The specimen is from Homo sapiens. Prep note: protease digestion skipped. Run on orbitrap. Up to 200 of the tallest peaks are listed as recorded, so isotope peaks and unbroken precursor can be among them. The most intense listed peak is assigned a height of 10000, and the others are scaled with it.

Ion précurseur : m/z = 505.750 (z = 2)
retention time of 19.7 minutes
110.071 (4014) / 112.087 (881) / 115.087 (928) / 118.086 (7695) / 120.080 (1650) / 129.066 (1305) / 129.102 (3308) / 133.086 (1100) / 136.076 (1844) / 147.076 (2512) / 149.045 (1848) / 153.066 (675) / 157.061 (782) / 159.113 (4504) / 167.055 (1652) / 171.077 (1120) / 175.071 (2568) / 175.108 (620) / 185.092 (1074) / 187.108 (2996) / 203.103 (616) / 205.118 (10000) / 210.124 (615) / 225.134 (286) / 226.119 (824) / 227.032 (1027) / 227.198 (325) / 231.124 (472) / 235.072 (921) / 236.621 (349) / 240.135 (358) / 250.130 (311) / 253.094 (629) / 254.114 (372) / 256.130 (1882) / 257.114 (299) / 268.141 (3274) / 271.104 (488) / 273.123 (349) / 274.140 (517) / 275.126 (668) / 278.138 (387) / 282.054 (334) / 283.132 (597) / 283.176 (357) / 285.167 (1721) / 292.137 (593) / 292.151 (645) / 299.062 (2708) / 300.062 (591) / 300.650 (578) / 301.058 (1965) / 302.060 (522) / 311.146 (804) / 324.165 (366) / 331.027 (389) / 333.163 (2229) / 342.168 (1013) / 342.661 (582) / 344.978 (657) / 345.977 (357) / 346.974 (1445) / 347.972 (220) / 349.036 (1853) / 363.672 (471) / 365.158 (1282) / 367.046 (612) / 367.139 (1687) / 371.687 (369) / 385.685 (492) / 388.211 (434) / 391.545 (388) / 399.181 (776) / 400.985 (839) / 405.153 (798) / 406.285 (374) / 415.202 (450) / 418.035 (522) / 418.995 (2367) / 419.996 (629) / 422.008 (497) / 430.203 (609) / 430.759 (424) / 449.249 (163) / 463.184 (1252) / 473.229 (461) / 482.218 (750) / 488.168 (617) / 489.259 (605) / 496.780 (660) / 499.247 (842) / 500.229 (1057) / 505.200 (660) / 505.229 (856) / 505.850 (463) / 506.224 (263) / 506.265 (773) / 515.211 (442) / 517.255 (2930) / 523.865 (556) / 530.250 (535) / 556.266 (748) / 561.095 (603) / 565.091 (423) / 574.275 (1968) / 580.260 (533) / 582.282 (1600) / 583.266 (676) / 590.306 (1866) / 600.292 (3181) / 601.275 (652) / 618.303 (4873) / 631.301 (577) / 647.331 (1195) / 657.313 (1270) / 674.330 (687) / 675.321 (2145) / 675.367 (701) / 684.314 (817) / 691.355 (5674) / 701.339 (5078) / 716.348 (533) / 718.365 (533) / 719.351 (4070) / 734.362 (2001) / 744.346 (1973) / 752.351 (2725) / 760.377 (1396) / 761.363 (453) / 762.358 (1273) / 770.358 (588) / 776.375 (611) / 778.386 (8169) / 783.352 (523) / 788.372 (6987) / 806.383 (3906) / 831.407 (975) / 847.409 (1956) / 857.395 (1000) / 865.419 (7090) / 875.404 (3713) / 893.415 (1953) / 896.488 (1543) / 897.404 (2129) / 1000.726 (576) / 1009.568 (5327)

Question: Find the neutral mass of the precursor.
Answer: The calculation (m/z − 1.00728) × 2 returns 1009.485 Da.

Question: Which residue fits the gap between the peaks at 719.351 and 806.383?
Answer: That is a gap of 87.032, so it matches serine (S) (residue mass 87.032).

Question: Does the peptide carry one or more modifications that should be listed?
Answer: No.

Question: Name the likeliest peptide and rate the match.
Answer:
1. QRMTTTSSV - 99%

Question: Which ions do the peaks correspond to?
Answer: 205.118 = y2+, 778.386 = a7+, 118.086 = y1+, 865.419 = a8+, 788.372 = b7-H2O+, 691.355 = a6+, 701.339 = b6-H2O+, 618.303 = b5+, 719.351 = b6+, 806.383 = b7+, 875.404 = b8-H2O+, 268.141 = b2-NH3+, 600.292 = b5-H2O+, 187.108 = y2-H2O+, 517.255 = b4+, 893.415 = b8+, 590.306 = a5+, 285.167 = b2+, 500.229 = b4-NH3+, 112.087 = imm. R-NH3, 499.247 = b4-H2O+, 399.181 = b3-NH3+, 601.275 = b5-NH3+, 292.151 = y3+, 489.259 = a4+, 300.650 = b5-H2O++, 274.140 = y3-H2O+, 388.211 = a3+

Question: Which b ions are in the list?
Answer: b2, b4, b5, b6, b7 and b8.

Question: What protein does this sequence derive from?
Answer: Dihydrofolate reductase (DHFR, P00374), residues 36 to 44 (not unique: other genes encoding it, 1).

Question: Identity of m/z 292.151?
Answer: The ion observed at m/z 292.151 is y3+. It represents the last 3 residues (SSV), charge 1+.